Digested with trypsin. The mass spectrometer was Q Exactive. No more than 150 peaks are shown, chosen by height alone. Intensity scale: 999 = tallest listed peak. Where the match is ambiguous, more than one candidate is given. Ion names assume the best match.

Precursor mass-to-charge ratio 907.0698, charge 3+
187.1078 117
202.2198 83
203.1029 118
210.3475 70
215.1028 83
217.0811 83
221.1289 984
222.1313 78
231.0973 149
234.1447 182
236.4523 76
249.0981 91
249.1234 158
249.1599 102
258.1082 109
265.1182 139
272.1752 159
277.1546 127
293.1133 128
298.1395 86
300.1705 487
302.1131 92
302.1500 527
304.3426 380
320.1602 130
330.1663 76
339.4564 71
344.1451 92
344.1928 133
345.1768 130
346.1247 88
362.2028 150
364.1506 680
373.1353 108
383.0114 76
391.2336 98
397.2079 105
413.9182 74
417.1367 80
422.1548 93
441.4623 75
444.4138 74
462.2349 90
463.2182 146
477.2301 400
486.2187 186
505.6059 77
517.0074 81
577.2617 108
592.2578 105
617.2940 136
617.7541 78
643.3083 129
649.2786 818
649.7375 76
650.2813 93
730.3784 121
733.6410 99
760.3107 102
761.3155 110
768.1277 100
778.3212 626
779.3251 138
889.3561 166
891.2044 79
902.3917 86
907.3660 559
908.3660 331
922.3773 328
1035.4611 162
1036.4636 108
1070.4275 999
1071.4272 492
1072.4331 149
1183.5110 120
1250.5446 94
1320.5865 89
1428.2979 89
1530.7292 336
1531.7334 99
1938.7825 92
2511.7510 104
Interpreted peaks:
mz,ion
234.1447,y2 +SK
362.2028,y3 +Q
477.2301,y4 +D
592.2578,y5 +D
649.2786,y6 +G
778.3212,y7 +E
1070.4275,y9 +YE
1183.5110,y10 +L
320.1602,b3 +ATF
344.1928,y3-H2O
345.1768,y3-NH3
760.3107,y7-H2O
889.3561,y8-H2O
302.1500,b3-H2O
617.2940,b6-H2O
730.3784,b7-H2O
330.1663,int. SEL
346.1247,int. TED
422.1548,int. YEE
463.2182,int. FVSE
650.2813,y6 13C
779.3251,y7 13C
1071.4272,y9 13C
1072.4331,y9 13C2
Best match: ATFVSELEQTEDWLYEEGDDQSK
Estimated confidence: 0.90
PTMs: none; Formula: C118H171N27O47; Theoretical neutral mass: 2718.1821 Da; Precursor error: +2.0 ppm; Intensity explained: 40%; Bond coverage: 9 of 22; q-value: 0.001